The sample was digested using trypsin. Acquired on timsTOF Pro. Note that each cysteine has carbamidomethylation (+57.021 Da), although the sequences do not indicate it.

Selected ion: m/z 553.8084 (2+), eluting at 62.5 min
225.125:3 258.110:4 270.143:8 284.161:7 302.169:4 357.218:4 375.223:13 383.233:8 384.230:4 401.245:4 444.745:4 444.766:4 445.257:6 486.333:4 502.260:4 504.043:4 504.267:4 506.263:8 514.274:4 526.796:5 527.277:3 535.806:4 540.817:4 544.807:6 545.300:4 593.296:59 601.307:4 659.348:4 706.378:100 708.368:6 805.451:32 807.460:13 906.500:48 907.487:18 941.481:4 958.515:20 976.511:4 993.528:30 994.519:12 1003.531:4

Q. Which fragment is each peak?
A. 375.223 y3, 506.263 y4, 593.296 y5, 706.378 y6, 805.451 y7, 906.500 y8, 993.528 y9, 302.169 b3, 401.245 b4, 357.218 y3-H2O, 444.745 y8-H2O^2, 976.511 y9-NH3, 284.161 b3-H2O, 383.233 b4-H2O, 544.807 precursor-H2O^2, 545.300 precursor-NH3^2

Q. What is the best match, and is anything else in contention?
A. LSTVISMIDK
Certainty: 0.99

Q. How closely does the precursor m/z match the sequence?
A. Calculated m/z 553.8099 implies an error of -2.8 ppm.

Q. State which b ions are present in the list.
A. b3 and b4.

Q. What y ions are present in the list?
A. y3, y4, y5, y6, y7, y8 and y9.